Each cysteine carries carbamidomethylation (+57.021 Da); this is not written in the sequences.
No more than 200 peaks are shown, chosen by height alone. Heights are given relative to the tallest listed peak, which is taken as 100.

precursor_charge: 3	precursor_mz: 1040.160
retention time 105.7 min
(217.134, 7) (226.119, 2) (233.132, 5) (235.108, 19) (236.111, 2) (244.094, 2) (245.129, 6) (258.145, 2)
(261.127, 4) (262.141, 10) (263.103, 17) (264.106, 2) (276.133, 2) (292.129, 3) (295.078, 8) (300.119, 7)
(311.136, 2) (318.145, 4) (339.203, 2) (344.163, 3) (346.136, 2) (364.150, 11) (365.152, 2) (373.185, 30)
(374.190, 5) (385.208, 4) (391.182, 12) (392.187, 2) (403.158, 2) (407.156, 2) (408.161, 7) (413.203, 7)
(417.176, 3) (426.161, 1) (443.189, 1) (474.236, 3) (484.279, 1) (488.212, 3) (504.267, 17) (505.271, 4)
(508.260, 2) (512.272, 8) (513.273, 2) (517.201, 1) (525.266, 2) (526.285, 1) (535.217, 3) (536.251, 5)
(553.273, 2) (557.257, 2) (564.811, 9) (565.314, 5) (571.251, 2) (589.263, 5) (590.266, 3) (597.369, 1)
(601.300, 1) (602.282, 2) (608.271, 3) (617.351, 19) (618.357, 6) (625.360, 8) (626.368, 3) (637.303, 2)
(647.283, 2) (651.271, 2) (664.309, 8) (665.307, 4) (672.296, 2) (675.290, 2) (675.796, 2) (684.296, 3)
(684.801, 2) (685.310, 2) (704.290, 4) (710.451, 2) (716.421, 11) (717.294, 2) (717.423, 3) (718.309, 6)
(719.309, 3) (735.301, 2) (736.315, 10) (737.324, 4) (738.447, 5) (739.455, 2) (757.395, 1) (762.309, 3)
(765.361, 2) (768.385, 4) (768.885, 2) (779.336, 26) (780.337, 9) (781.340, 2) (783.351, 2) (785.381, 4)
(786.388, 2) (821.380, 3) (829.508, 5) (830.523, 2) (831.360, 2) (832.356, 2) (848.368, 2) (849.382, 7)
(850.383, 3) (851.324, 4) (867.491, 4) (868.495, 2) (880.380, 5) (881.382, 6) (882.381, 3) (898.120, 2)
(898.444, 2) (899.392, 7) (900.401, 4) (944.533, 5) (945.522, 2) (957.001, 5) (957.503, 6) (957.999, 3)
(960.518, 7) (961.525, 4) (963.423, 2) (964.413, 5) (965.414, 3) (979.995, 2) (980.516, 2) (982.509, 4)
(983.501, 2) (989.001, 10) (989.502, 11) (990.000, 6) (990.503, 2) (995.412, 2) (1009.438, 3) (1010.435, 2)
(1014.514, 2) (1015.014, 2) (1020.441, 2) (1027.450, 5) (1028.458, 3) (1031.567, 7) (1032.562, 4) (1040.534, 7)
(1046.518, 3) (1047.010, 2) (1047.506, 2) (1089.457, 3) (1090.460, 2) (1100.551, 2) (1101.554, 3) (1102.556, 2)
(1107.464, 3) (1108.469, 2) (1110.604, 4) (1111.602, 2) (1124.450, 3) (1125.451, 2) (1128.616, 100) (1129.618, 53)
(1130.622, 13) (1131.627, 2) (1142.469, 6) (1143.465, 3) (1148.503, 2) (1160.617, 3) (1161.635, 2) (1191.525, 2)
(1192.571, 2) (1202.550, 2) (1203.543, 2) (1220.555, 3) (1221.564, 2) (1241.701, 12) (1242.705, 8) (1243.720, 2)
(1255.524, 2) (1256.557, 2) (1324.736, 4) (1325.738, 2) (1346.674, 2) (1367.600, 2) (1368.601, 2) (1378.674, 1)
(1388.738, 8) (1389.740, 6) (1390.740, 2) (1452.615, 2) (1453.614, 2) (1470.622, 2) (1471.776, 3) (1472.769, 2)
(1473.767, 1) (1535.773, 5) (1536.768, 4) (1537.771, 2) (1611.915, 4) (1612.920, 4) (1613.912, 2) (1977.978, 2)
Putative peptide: DFTPFQYQDPSGSLM[Oxidation]M[Oxidation]LPSDIVLLEDK
Assignment confidence: near certain, 99%
Share of listed intensity explained: 73%
Bonds covered: 19 of 26
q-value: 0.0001
Protein match: Cytochrome c peroxidase, mitochondrial (Esi_0009_0009, D8LTK5)
Residues: 291-317
Observed mass: 3117.458 Da
Ion assignments:
217.134	int PF-CO
233.132	int LM[Oxidation]-CO
235.108	a2
236.111	a2 iso1
244.094	int QD
245.129	int PF
258.145	int GSL
261.127	int LM[Oxidation]
262.141	y2
263.103	b2
264.106	b2 iso1
276.133	int FQ
292.129	int QY
295.078	int M[Oxidation]M[Oxidation]
300.119	int DPS
346.136	b3-H2O
364.150	b3
365.152	b3 iso1
373.185	int PFQ
374.190	int PFQ iso1
391.182	y3
392.187	y3 iso1
407.156	int YQD
408.161	int LM[Oxidation]M[Oxidation]
413.203	int LPSD
443.189	b4-H2O
474.236	int TPFQ
504.267	y4
505.271	y4 iso1
512.272	int PSDIV
513.273	int PSDIV iso1
535.217	int QYQD
536.251	int PFQY
564.811	y10++
565.314	y10++ iso1
589.263	int PSGSLM[Oxidation]
590.266	int PSGSLM[Oxidation] iso1
608.271	b5
617.351	y5
618.357	y5 iso1
625.360	int PSDIVL
626.368	int PSDIVL iso1
664.309	int PFQYQ
665.307	int PFQYQ iso1
716.421	y6
717.423	y6 iso1
768.385	y13++
768.885	y13++ iso1
779.336	int PFQYQD
780.337	int PFQYQD iso1
781.340	int PFQYQD iso2
829.508	y7
881.382	b7-H2O
882.381	b7-H2O iso1
899.392	b7
900.401	b7 iso1
944.533	y8
957.001	y18-CH4SO++
957.503	y18-CH4SO++ iso1
957.999	y18-CH4SO++ iso2
979.995	y18-H2O++
989.001	y18++
989.502	y18++ iso1
990.000	y18++ iso2
990.503	y18++ iso3
1009.438	b8-H2O
1010.435	b8-H2O iso1
1014.514	y19-CH4SO++
1015.014	y19-CH4SO++ iso1
1027.450	b8
1028.458	b8 iso1
1031.567	y9
1032.562	y9 iso1
1046.518	y19++
1047.010	y19++ iso1
1047.506	y19++ iso2
1110.604	y10-H2O
1111.602	y10-H2O iso1
1128.616	y10
1129.618	y10 iso1
1130.622	y10 iso2
1131.627	y10 iso3
1142.469	b9
1143.465	b9 iso1
1241.701	y11
1242.705	y11 iso1
1324.736	y12-CH4SO
1325.738	y12-CH4SO iso1
1388.738	y12
1389.740	y12 iso1
1390.740	y12 iso2
1452.615	b13-H2O
1453.614	b13-H2O iso1
1470.622	b13
1471.776	y13-CH4SO
1472.769	y13-CH4SO iso1
1473.767	y13-CH4SO iso2
1535.773	y13
1536.768	y13 iso1
1537.771	y13 iso2

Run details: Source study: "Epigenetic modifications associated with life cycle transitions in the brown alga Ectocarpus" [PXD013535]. Sample source (organism): Ectocarpus siliculosus. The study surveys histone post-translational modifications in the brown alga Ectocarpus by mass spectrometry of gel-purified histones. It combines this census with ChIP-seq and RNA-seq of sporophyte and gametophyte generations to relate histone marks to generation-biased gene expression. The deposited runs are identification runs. Proteolytic enzyme: trypsin. Fragmentation by HCD; spectra measured on Q Exactive HF-X.